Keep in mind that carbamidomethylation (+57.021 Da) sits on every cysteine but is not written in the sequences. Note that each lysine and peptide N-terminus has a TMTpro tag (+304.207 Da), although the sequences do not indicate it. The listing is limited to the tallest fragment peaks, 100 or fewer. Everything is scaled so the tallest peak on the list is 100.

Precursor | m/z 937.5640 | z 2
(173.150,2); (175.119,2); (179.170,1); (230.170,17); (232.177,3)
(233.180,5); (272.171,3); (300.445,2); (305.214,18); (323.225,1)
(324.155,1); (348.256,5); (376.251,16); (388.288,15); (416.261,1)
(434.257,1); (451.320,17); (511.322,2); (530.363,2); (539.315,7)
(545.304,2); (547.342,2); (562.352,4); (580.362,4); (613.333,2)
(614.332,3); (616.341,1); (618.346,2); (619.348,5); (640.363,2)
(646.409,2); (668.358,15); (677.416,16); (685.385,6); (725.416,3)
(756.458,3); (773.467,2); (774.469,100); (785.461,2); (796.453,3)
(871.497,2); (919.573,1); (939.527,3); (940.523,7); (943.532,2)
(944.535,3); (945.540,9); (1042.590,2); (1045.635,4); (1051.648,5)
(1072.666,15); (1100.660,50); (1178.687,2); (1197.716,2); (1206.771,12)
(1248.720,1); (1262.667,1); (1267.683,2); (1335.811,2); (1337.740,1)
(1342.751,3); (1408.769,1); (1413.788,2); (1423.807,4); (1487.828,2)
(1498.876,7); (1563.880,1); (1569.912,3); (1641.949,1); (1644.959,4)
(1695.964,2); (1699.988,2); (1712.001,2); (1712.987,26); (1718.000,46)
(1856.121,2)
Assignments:
305.214	tag ion
324.155	int(PPE)
348.256	a1
376.251	b1
451.320	y1
511.322	a2
530.363	int(KP)
539.315	b2
562.352	y2-H2O
580.362	y2
640.363	a3
668.358	b3
677.416	y3
725.416	int(YEK)
756.458	y4-H2O
774.469	y4
1072.666	a4
1100.660	b4
1197.716	b5
1206.771	y5
1335.811	y6
1423.807	b7
1498.876	y7
Sequence: AYEKPPEK (almost certain)
PTMs: only the fixed ones; Formula: C68[13C]21H143N13[15N]6O23; Theoretical neutral mass: 1873.1131 Da; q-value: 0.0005; Protein's organism: Homo sapiens; Order not fixed by the main ion series: none

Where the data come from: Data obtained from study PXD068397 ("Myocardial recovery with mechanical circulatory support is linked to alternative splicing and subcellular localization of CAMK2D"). The sample was sourced from Homo sapiens. Heart tissue reduced/alkylated (TCEP, chloroacetamide), SP3 Lys-C/trypsin digestion, TiO2 then Fe-NTA phosphopeptide enrichment, TMTpro labelling, high-pH reversed-phase fractionation into 12 fractions, nanoLC C18 on Q Exactive HF-X, DDA top15 HCD. The peptides result from digestion with trypsin. Acquired on Q Exactive HF-X. Fragment peaks have been charge-reduced to 1+ wherever their charge could be determined.